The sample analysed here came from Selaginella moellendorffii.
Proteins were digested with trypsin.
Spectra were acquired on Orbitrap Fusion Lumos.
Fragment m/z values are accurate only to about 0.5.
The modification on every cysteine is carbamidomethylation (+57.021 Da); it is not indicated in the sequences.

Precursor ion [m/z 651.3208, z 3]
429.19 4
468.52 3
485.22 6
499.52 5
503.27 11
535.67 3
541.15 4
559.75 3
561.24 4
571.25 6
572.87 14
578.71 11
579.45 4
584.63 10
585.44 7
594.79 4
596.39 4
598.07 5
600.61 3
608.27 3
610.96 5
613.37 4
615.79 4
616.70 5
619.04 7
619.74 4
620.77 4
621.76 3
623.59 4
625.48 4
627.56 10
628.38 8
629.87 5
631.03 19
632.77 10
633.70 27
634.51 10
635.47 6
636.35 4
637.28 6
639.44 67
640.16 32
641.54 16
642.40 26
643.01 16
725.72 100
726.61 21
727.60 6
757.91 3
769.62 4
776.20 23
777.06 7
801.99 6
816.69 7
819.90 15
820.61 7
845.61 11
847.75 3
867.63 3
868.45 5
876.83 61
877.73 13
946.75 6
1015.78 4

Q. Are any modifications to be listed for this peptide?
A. No, there is none to report.

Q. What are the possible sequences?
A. AENSTPVTHAQSTEPVQR
Est. probability: 0.99
Could also be: n/a

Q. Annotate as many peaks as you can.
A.
y11++: 627.56
y13++: 725.72
y15++: 819.90
y16++: 876.83
y16+++: 584.63
b5+: 503.27
y14++ or b15++: 776.20

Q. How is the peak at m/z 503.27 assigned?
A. At m/z 503.27: b5+, corresponding to the first 5 residues (AENST), charge 1+.

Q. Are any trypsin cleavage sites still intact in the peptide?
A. No missed cleavages.

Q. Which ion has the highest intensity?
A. The peak at m/z 725.72 is y13++: the last 13 residues (PVTHAQSTEPVQR), charge 2+.

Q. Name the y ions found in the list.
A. y11, y13, y15 and y16.